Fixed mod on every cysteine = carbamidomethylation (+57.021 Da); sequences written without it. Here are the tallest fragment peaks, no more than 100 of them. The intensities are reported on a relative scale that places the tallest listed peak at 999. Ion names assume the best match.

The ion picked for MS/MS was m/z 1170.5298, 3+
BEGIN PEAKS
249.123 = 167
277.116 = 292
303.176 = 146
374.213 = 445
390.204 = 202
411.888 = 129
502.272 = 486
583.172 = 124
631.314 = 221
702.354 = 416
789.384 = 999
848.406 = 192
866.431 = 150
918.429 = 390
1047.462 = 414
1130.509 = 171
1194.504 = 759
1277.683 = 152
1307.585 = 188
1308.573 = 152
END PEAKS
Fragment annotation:
mz,ion
303.176,y2 +QR
374.213,y3 +A
502.272,y4 +Q
631.314,y5 +E
702.354,y6 +A
789.384,y7 +S
918.429,y8 +E
1047.462,y9 +E
1194.504,y10 +M(ox)
1307.585,y11 +L
277.116,b2 +EF
390.204,b3 +I
866.431,b7
1277.683,b11
1130.509,y10-CH4SO
848.406,b7-H2O
249.123,a2
Candidate: EFIFSELLANLYSCGDQNTLM(ox)EESAEQAQR
How sure: 90%
Modifications: oxidation on M21 | Molecular formula: C149H229N39O55S2 | Calculated mass: 3508.5763 Da | Precursor mass error: -2.5 ppm | Matched intensity: 93% | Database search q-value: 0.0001 | Organism: Mus musculus

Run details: The specimen is from Mus musculus. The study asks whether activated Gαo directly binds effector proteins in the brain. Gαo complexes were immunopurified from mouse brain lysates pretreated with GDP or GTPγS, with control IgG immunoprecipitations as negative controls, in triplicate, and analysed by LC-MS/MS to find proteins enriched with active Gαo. Recorded for this sample: material: whole brain lysate immunoprecipitate; treatment: control IgG IP; extract: gel plug in-gel tryptic digest. Cleavage enzyme: trypsin. The mass spectrometer was Q Exactive Plus.